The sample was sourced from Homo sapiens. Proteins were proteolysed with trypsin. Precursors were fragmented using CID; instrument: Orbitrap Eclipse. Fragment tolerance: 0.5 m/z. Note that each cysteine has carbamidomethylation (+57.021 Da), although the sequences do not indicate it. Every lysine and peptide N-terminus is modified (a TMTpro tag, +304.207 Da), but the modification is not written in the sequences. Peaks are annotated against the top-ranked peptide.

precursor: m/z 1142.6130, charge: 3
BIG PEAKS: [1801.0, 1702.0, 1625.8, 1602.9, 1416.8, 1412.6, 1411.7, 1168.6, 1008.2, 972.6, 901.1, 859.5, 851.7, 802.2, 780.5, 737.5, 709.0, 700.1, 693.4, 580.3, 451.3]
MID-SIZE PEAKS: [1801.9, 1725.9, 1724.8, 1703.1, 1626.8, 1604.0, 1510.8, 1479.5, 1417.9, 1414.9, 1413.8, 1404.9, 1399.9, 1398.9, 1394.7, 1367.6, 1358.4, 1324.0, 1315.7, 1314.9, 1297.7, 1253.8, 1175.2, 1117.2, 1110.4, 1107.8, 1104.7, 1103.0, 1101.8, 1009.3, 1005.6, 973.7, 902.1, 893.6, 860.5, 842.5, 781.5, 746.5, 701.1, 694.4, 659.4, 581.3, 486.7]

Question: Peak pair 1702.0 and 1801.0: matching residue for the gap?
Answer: The gap is 99.0, which matches valine (V), residue mass 99.1.

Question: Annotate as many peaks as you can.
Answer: 851.7 = b14++, 580.3 = y2, 1411.7 = y9, 901.1 = b15++, 780.5 = y4, 1412.6 = y9 iso1, 802.2 = b13++, 1416.8 = b11, 1008.2 = b17++, 972.6 = b7, 1801.0 = b15, 693.4 = y3, 1602.9 = b13, 451.3 = y1, 859.5 = b6, 1702.0 = b14, 1625.8 = y11, 1168.6 = y7, 1297.7 = y8, 1801.9 = b15 iso1, 1324.0 = b22++, 1626.8 = y11 iso1, 1101.8 = b8, 1417.9 = b11 iso1, 1314.9 = b22-H2O++, 746.5 = b5, 1724.8 = y12, 781.5 = y4 iso1, 581.3 = y2 iso1, 1005.6 = y15++, 1725.9 = y12 iso1, 1703.1 = b14 iso1, 1604.0 = b13 iso1, 973.7 = b7 iso1, 1510.8 = y10, 842.5 = b14-H2O++ or b6-NH3, 893.6 = y5, 1358.4 = b23-H2O++, 694.4 = y3 iso1, 1394.7 = y9-NH3, 860.5 = b6 iso1

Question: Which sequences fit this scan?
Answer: VISAALLEDTVGEVVDVNECDLSIEK, probability 99%

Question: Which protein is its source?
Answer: Calmodulin-regulated spectrin-associated protein 1 (CAMSAP1, Q5T5Y3), residues 1001 to 1026.

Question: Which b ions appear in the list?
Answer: b5, b6, b7, b8, b11, b13, b14, b15, b17 and b22.

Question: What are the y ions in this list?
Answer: y1, y2, y3, y4, y5, y7, y8, y9, y10, y11, y12 and y15.